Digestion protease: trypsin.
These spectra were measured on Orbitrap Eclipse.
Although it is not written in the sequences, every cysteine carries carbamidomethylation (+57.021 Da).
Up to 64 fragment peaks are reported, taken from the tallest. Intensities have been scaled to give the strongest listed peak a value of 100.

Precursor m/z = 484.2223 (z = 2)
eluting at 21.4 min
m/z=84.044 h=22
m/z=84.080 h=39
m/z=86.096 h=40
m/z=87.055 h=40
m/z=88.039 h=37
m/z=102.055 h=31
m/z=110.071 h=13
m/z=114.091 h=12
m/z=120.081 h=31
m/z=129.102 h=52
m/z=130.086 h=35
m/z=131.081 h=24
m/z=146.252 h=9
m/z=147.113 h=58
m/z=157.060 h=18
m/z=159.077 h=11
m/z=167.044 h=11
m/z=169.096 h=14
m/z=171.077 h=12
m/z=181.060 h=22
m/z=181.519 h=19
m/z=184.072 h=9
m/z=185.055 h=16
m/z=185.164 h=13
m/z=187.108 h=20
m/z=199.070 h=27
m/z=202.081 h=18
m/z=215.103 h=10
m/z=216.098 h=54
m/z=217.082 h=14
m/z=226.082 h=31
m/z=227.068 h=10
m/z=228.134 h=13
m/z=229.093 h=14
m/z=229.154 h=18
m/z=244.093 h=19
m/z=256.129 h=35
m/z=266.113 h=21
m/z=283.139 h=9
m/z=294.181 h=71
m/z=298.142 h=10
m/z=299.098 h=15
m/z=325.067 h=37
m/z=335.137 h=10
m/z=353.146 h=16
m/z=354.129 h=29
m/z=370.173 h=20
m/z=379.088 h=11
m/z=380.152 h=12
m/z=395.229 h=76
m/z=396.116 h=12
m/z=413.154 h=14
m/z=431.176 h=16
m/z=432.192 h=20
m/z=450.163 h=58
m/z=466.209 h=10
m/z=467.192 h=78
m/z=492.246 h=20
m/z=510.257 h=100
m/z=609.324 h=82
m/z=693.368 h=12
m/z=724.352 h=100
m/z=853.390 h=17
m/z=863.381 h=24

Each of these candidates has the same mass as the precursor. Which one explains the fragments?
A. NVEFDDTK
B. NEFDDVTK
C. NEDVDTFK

C
How many b and y ions match? 2 for A, 4 for B and 8 for C.

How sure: confident
Peak annotations: 724.352 [y6], 510.257 [y4], 609.324 [y5], 395.229 [y3], 294.181 [y2], 147.113 [y1], 216.098 [a2], 129.102 [y1-H2O], 87.055 [a1], 84.080 [immonium K-NH3], 88.039 [immonium D], 130.086 [y1-NH3], 226.082 [b2-H2O], 120.081 [immonium F], 102.055 [immonium E], 199.070 [int. DT-H2O], 84.044 [immonium E-H2O], 492.246 [y4-H2O], 187.108 [int. DV-CO], 244.093 [b2], 853.390 [y7], 431.176 [int. DVDT], 217.082 [int. DT], 215.103 [int. DV], 227.068 [b2-NH3]